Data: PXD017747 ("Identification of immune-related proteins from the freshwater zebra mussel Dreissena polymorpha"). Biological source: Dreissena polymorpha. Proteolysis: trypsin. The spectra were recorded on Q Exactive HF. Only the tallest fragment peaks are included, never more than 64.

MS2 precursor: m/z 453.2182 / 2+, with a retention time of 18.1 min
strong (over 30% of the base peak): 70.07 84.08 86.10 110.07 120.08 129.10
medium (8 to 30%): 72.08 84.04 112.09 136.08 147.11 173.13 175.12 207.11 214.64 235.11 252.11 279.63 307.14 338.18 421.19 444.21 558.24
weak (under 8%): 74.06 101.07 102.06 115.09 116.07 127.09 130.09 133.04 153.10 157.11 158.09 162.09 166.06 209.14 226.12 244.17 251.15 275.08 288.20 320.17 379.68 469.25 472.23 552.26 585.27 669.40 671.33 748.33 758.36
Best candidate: FSIHNC[Carbamidomethyl]K - 0.99
Modified residues: carbamidomethylation on C6; Precursor mass error: -0.7 ppm; Bond coverage: 6 of 6; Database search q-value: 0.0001; Species: Dreissena polymorpha; Precursor neutral mass: 904.422 Da; Order taken from the database: none
Interpreted peaks:
y1+ 147.11
y2+ 307.14
y3+ 421.19
y4+ 558.24
y4++ 279.63
y5+ 671.33
y6+ 758.36
y6++ 379.68
b2+ 235.11
y1-H2O+ 129.10
y1-NH3+ 130.09
a2+ 207.11
prec-H2O++ 444.21
internal-IH 251.15
internal-HN 252.11
internal-NC[Carbamidomethyl] 275.08
internal-SIH-H2O 320.17
internal-SIH 338.18
imm K-NH3 84.08
imm L/I 86.10
imm H 110.07
imm F 120.08
imm C(cam) 133.04